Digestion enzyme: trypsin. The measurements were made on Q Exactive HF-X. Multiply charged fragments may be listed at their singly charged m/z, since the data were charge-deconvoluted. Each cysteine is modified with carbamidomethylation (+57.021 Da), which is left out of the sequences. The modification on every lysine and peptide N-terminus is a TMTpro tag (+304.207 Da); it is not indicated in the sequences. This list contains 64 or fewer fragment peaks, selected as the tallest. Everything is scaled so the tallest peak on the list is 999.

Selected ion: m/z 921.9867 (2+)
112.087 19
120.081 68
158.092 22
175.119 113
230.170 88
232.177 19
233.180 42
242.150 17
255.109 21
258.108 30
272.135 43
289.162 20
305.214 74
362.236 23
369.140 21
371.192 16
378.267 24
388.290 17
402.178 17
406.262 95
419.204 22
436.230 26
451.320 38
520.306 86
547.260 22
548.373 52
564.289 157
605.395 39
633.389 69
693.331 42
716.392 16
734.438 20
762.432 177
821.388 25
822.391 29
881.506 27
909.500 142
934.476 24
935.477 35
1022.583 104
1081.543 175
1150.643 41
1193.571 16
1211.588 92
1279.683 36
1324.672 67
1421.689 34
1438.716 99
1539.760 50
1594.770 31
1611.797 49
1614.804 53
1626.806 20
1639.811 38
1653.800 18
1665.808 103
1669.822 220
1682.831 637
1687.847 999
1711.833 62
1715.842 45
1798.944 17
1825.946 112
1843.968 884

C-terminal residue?
Arginine, written R.

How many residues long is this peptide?
Peptide length = 12 residues.

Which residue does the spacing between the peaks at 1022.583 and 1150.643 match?
The difference is 128.060, which corresponds to glutamine (Q), residue mass 128.059.

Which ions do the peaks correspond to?
175.12 y1 +R; 289.16 y2 +N; 436.23 y3 +F; 564.29 y4 +Q; 693.33 y5 +E; 821.39 y6 +Q; 934.48 y7 +L; 1081.54 y8 +F; 406.26 b1 +T; 520.31 b2 +N; 633.39 b3 +L; 762.43 b4 +E; 909.50 b5 +F; 1022.58 b6 +L; 1150.64 b7 +Q; 1279.68 b8 +E; 158.09 y1-NH3; 272.14 y2-NH3; 419.20 y3-NH3; 547.26 y4-NH3; 378.27 a1; 605.40 a3; 734.44 a4; 881.51 a5; 371.19 internal-LQE; 112.09 imm(R-NH3); 120.08 imm(F); 305.21 intact tag

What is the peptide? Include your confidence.
TNLEFLQEQFNR - 0.99

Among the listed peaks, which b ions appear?
b1, b2, b3, b4, b5, b6, b7 and b8.